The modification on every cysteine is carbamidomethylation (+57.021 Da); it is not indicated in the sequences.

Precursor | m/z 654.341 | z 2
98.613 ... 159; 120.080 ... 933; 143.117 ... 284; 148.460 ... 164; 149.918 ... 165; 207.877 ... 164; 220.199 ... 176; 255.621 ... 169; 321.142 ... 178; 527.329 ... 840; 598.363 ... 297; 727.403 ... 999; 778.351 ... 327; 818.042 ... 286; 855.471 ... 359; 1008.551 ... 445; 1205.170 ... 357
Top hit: FSFAQEAPAIAR
Probability: 90%
Monoisotopic mass: 1306.6670 Da | Explained intensity: 54% | Order not fixed by the main ion series: F1-A4, P8-R12
Identified fragments: y5 527.329 | y6 598.363 | y7 727.403 | y8 855.471 | F immonium 120.080

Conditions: The analysed material came from Paramecium tetraurelia. Proteolysis was carried out with trypsin. Data were collected on timsTOF Pro 2.